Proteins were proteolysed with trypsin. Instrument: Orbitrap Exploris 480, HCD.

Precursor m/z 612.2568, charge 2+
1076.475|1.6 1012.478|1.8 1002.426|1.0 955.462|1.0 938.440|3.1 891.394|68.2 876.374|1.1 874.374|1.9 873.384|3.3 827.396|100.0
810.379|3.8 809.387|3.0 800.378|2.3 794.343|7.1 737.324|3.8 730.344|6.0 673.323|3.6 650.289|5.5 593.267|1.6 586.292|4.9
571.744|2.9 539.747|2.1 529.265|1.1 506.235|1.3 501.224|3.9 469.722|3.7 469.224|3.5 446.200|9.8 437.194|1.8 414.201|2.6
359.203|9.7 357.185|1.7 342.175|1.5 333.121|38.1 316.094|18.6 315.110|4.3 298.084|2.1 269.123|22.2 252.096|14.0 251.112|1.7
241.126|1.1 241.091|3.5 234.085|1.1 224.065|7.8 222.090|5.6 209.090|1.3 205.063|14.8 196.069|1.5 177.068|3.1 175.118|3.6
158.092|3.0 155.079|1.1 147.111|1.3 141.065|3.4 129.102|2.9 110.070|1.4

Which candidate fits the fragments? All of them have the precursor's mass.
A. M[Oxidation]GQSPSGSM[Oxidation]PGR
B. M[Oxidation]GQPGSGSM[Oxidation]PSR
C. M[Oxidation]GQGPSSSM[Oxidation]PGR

B: M[Oxidation]GQPGSGSM[Oxidation]PSR.

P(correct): 0.99
Ion assignments: 141.065 b(2)-CH4SO, 155.079 internal-PG, 158.092 y(1)-NH3, 175.118 y(1), 177.068 a(2), 205.063 b(2), 269.123 b(3)-CH4SO, 315.110 b(3)-H2O, 316.094 b(3)-NH3, 333.121 b(3), 342.175 y(3)-NH3, 359.203 y(3), 414.201 y(9)-CH4SO++, 437.194 y(9)-H2O++, 446.200 y(9)++, 501.224 y(10)-H2O++, 506.235 y(4), 586.292 y(6)-CH4SO, 593.267 y(5), 650.289 y(6), 673.323 y(7)-CH4SO, 730.344 y(8)-CH4SO, 737.324 y(7), 794.343 y(8), 827.396 y(9)-CH4SO, 873.384 y(9)-H2O, 874.374 y(9)-NH3, 891.394 y(9), 1002.426 y(10)-NH3, 1012.478 y(11)-CH4SO, 1076.475 y(11)